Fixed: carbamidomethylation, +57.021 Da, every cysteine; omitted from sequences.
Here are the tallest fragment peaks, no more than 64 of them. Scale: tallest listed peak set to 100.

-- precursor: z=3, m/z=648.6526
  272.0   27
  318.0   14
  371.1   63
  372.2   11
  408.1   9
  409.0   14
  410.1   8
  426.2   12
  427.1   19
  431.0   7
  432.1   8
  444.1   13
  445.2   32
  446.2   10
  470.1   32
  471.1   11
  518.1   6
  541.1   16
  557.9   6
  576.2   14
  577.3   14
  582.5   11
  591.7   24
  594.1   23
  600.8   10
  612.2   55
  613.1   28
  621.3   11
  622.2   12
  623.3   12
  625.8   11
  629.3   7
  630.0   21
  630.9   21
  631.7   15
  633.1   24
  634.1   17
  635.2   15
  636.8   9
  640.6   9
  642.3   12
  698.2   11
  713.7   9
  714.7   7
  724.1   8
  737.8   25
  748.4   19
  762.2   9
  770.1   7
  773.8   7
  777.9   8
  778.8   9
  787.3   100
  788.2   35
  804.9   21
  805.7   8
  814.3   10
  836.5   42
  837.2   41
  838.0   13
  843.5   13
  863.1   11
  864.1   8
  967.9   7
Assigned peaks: 272.0 -> y2, 318.0 -> b2, 371.1 -> y3, 372.2 -> y3 M+1, 431.0 -> b3, 432.1 -> y7 2+, 470.1 -> y4, 471.1 -> y4 M+1, 518.1 -> b4, 541.1 -> b9 2+, 591.7 -> b10 2+, 633.1 -> y5, 713.7 -> y12 2+, 737.8 -> b12 2+, 762.2 -> y6, 787.3 -> b13 2+, 836.5 -> b14 2+
Possible peptides:
  DW(+15.99)LSSYEALTEYVVPR, 0.70
Precursor neutral mass: 1942.936 Da

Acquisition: Proteins were proteolysed with trypsin. Note that fragmentation was by CID. Fragments were measured at unit resolution, so match them within 0.5 m/z.